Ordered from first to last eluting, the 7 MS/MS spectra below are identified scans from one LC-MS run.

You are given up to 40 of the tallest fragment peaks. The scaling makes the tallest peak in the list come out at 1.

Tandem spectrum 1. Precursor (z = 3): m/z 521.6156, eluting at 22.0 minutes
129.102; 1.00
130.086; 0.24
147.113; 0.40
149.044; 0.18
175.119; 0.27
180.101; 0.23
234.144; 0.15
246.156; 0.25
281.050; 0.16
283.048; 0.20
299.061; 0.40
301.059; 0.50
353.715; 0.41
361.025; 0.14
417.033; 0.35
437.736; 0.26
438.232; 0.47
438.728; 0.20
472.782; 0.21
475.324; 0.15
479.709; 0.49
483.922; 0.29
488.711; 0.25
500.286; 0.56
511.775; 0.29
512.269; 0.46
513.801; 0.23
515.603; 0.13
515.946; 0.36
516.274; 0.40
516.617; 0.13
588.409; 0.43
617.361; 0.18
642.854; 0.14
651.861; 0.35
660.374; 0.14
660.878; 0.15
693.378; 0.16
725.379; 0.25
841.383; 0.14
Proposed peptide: IM(+15.99)EKKYHNVGLSK, 90%
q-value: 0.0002
From protein: Heterogeneous nuclear ribonucleoprotein D0 (HNRNPD, Q14103)
Taxon: Homo sapiens
Measured neutral mass: 1561.825 Da
Peak assignments: 129.10 (y1-H2O+), 130.09 (y1-NH3+), 147.11 (y1+), 234.14 (y2+), 483.92 (y12+++), 500.29 (parent-CH4SO+++), 515.95 (parent-NH3+++), 617.36 (y6+), 642.85 (y11-H2O++), 651.86 (y11++), 693.38 (y12-CH4SO++), 725.38 (y12++)

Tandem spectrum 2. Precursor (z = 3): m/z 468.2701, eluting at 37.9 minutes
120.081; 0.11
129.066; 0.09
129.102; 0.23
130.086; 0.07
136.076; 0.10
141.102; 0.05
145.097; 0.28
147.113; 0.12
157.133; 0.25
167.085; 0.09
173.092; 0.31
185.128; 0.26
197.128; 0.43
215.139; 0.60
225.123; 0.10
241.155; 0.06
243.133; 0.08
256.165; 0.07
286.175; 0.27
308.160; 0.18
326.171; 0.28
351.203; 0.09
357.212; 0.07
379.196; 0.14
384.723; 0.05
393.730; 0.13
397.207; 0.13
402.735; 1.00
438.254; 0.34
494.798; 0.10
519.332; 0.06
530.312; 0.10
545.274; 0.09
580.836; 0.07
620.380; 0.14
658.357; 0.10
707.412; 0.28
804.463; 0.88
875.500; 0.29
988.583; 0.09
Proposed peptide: EITALAPSTMKIK, 99%
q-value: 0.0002
Measured neutral mass: 1401.788 Da
Peak assignments: 129.10 (y1-H2O+), 130.09 (y1-NH3+), 145.10 (internal TA-CO), 147.11 (y1+), 157.13 (internal AL-CO), 173.09 (internal TA), 185.13 (internal AL), 215.14 (a2+), 225.12 (b2-H2O+), 243.13 (b2+), 256.17 (internal ALA), 286.18 (internal ITA), 326.17 (b3-H2O+), 357.21 (internal TALA), 393.73 (y7-H2O++), 397.21 (b4-H2O+), 402.74 (y7++), 438.25 (y8++), 494.80 (y9++), 519.33 (y4+), 530.31 (y10++), 545.27 (internal PSTMK), 580.84 (y11++), 620.38 (y5+), 658.36 (internal PSTMKI), 707.41 (y6+), 804.46 (y7+), 875.50 (y8+), 988.58 (y9+)

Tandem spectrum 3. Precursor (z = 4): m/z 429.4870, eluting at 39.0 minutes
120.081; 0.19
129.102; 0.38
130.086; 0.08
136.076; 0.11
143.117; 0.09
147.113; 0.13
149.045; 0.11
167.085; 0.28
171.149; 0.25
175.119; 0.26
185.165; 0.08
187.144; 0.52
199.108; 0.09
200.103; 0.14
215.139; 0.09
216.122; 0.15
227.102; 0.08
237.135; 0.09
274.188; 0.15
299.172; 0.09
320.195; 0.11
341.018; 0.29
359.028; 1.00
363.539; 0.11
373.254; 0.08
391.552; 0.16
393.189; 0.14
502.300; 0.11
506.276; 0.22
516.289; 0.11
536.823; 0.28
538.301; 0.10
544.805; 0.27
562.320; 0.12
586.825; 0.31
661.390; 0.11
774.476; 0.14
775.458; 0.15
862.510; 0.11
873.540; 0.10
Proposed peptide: HVVFGKVLEGM(+15.99)EVVR, 90%
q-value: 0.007
From protein: Peptidyl-prolyl cis-trans isomerase B (PPIB, P23284)
Taxon: Homo sapiens
Measured neutral mass: 1713.919 Da
Peak assignments: 120.08 (immonium F), 175.12 (y1+), 237.14 (b2+), 274.19 (y2+), 373.25 (y3+), 502.30 (y4+)

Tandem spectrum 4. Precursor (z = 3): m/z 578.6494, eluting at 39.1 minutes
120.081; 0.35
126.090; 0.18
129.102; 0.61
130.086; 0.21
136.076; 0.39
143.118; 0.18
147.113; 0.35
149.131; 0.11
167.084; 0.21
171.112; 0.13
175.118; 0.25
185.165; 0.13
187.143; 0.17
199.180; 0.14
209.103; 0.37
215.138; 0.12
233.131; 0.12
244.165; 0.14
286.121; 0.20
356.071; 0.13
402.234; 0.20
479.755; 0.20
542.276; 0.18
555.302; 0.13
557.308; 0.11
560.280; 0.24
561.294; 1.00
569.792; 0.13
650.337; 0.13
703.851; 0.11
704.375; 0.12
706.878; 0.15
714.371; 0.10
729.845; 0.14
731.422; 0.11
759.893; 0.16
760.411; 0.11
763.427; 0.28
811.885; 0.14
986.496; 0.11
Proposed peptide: AHLLADM(+15.99)AHISGLVAAK, 90%
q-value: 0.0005
From protein: Serine hydroxymethyltransferase, mitochondrial (SHMT2, P34897)
Taxon: Homo sapiens
Measured neutral mass: 1732.926 Da
Peak assignments: 129.10 (y1-H2O+), 130.09 (y1-NH3+), 147.11 (y1+), 209.10 (b2+), 557.31 (y11++), 650.34 (y13++), 704.38 (b7-CH4SO+), 706.88 (y14++), 714.37 (b14-H2O++), 731.42 (y15-CH4SO++), 763.43 (y15++)

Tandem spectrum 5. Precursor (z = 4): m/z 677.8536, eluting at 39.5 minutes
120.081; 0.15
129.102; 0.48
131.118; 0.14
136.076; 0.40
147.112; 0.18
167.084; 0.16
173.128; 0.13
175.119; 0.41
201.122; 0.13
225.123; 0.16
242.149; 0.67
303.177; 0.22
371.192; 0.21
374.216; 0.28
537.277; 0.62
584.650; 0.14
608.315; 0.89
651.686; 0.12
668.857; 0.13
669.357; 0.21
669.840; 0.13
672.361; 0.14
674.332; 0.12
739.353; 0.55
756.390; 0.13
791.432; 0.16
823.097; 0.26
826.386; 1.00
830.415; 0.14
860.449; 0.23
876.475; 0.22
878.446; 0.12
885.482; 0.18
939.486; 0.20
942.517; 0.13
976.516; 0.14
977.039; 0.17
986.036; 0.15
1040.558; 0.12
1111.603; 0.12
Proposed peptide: IQEAGTEVVKAKAGAGSATLSMAYAGAR, 90%
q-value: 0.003
From protein: Malate dehydrogenase, mitochondrial (MDH2, P40926)
Taxon: Homo sapiens
Measured neutral mass: 2707.385 Da
Peak assignments: 136.08 (immonium Y), 173.13 (internal LS-CO), 175.12 (y1+), 201.12 (internal LS), 225.12 (b2-NH3+), 242.15 (b2+), 303.18 (y3+), 371.19 (b3+), 374.22 (y4+), 537.28 (y5+), 608.32 (y6+), 739.35 (y7+), 756.39 (y24+++), 823.10 (y26+++), 826.39 (y8+), 876.48 (b19-H2O++), 976.52 (b21-H2O++)

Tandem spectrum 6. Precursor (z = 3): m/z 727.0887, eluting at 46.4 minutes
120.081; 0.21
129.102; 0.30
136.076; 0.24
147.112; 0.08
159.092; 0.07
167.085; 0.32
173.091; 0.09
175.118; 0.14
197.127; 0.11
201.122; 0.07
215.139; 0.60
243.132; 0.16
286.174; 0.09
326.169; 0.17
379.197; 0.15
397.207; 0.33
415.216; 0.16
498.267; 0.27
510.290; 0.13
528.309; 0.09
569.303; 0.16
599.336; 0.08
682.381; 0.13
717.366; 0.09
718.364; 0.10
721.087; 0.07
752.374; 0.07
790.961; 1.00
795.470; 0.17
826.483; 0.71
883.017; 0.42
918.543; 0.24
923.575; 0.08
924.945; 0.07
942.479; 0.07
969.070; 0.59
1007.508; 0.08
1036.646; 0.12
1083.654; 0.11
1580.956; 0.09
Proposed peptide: EITALAPSTMKIKIIAPPER, 99%
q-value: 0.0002
Measured neutral mass: 2178.244 Da
Peak assignments: 173.09 (internal TA), 175.12 (y1+), 215.14 (a2+), 243.13 (b2+), 286.17 (internal ITA), 326.17 (b3-H2O+), 397.21 (b4-H2O+), 415.22 (b4+), 498.27 (y4+), 510.29 (b5-H2O+), 528.31 (b5+), 569.30 (y5+), 599.34 (b6+), 682.38 (y6+), 721.09 (parent-H2O+++), 790.96 (y14++), 795.47 (y7+), 826.48 (y15++), 883.02 (y16++), 918.54 (y17++), 923.58 (y8+), 969.07 (y18++), 1036.65 (y9+)

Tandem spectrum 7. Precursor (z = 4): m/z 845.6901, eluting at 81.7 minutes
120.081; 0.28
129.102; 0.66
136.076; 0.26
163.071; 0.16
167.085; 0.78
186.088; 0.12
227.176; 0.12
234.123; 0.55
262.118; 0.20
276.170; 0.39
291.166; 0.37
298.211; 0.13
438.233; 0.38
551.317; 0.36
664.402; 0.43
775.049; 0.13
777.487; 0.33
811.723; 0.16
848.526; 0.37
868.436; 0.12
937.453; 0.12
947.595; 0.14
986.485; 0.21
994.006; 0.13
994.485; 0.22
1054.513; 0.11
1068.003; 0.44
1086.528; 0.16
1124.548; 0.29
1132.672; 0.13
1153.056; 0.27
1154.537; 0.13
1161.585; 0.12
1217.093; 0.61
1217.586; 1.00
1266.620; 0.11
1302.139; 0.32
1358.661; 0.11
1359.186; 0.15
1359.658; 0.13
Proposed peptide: NFGSYVTHETKHFIYFYLGQVAILLFKSG, 90%
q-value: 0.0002
Measured neutral mass: 3378.731 Da
Peak assignments: 120.08 (immonium F), 136.08 (immonium Y), 163.07 (y2+), 186.09 (internal GQ), 227.18 (internal IL), 234.12 (a2+), 262.12 (b2+), 276.17 (internal FK), 291.17 (y3+), 298.21 (internal AIL), 438.23 (y4+), 551.32 (y5+), 664.40 (y6+), 777.49 (y7+), 811.72 (b20+++), 848.53 (y8+), 868.44 (b22+++), 947.60 (y9+), 986.49 (b16++), 1068.00 (b17++), 1124.55 (b18++), 1132.67 (y11+), 1153.06 (b19++), 1217.09 (b20++), 1217.59 (b20++ 13C), 1266.62 (b21++), 1302.14 (b22++)

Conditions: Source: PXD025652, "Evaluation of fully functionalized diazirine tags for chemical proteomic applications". The biological source of the sample is Homo sapiens. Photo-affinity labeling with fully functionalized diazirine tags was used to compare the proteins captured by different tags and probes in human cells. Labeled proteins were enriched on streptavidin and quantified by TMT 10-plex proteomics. Protease for the digest: trypsin. The spectra come from Orbitrap Fusion Lumos, and fragmentation was by HCD.